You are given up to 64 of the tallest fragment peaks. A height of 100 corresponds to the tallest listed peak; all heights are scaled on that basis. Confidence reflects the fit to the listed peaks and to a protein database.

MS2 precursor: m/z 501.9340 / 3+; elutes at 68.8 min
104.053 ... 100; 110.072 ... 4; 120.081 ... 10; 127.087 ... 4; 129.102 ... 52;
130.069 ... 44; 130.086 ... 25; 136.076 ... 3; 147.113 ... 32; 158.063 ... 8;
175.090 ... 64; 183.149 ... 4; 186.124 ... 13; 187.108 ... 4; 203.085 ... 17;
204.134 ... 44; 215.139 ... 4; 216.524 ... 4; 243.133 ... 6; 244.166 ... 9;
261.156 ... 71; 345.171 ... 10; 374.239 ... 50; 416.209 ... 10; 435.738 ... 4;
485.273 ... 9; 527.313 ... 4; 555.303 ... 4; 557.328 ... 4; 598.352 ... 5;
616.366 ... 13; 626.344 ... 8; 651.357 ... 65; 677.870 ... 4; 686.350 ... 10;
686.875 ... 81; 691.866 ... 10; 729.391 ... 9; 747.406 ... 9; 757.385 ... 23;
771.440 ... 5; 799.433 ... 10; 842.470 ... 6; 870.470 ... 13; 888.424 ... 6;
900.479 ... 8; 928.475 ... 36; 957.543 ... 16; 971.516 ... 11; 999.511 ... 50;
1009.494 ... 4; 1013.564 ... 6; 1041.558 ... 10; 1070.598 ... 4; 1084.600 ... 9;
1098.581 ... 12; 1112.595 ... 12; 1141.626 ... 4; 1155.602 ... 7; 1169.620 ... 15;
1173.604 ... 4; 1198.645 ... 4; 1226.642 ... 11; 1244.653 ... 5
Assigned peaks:
y1: 147.113
y2: 204.134
y3: 261.156
y4: 374.239
y6: 616.366
y7: 747.406
y9: 957.543
y10²⁺: 557.328
y12²⁺: 651.357
y13²⁺: 686.875
b2: 203.085
b7: 757.385
b8: 888.424
y1-H2O: 129.102
y1-NH3: 130.086
y2-H2O: 186.124
y2-NH3: 187.108
y5-H2O: 485.273
y6-H2O: 598.352
y7-H2O: 729.391
y13-H2O²⁺: 677.870
a2: 175.090
internal LE-CO: 215.139
internal LE: 243.133
internal GMR: 345.171
internal AGMR: 416.209
immonium M: 104.053
Candidate: MAGMRPIMLELGGK
ID confidence: secure, 99%
Alternative assignments: nothing close
Modified residues: none; Error: +2.0 ppm; Matched intensity: 66%; Cleavages seen: 10 of 13; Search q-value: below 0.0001; Protein match: NADP-dependent glyceraldehyde-3-phosphate dehydrogenase (gapN, Q59931); Taxon: Streptococcus mutans; Observed mass: 1502.780 Da; Stretches of unproven order: G3-M4, P6-I7, L9-E10

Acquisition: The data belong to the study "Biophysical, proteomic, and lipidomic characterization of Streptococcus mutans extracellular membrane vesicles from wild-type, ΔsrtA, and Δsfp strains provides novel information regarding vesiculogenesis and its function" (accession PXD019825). The sample material stems from Streptococcus mutans serotype C. Experimental condition: material: cytoplasmic membrane; medium: Terleckyj defined medium; genotype: wild type. The digest was prepared with trypsin. Acquired on Q Exactive HF.